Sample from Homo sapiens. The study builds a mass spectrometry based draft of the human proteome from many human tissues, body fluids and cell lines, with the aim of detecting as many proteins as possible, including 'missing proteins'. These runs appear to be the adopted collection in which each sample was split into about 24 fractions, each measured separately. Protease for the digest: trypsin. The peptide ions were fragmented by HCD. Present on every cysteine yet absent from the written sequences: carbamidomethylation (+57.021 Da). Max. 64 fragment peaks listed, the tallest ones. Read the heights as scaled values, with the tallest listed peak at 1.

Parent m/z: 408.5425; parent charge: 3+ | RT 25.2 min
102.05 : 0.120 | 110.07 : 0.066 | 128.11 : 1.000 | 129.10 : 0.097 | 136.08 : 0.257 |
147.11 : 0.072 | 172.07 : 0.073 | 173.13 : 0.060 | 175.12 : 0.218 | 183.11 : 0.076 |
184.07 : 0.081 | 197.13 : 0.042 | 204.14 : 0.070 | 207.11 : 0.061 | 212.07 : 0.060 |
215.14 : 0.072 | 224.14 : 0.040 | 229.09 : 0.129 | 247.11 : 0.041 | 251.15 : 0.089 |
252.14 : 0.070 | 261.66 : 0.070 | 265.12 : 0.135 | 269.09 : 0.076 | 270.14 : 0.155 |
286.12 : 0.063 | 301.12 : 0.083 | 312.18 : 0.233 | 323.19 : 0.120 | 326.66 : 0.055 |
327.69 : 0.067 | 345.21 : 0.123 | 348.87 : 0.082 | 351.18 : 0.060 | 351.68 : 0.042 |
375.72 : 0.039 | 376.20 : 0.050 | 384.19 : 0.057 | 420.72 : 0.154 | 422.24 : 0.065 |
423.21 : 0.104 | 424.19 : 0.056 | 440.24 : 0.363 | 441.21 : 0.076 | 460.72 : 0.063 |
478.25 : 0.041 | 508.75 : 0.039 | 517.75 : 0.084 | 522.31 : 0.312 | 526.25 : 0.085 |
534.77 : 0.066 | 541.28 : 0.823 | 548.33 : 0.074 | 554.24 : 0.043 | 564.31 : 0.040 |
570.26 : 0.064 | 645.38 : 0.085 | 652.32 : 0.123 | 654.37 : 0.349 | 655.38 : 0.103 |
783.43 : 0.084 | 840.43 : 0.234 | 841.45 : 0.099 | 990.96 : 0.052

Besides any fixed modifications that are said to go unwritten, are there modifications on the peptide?
Yes, report acetylation on the N-terminus.

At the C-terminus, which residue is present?
Arginine [R].

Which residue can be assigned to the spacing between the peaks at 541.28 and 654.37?
It works out to 113.09, which fits leucine or isoleucine (L/I) (residue mass 113.08).

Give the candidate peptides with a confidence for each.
{"[Acetyl]-LNNGEITQHR": "high, 99%"}

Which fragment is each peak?
102.05: imm(E), 110.07: imm(H), 128.11: a1, 172.07: int NG, 175.12: y1, 197.13: int IT-H2O, 215.14: int IT, 229.09: int NN, 252.14: b2-H2O, 270.14: b2, 286.12: int NNG, 301.12: int NGE, 312.18: y2, 327.69: y5++, 384.19: b3, 420.72: y7++, 423.21: y3-NH3, 424.19: b4-NH3, 440.24: y3, 441.21: b4, 526.25: y9-NH3++, 534.77: y9++, 541.28: y4, 570.26: b5, 654.37: y5, 840.43: y7

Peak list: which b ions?
b2, b3, b4 and b5.

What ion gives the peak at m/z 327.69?
Assignment for m/z 327.69: y5++, i.e. the last 5 residues (ITQHR), charge 2+.

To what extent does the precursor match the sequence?
Referenced to the computed m/z of 408.5424, the error is +0.2 ppm.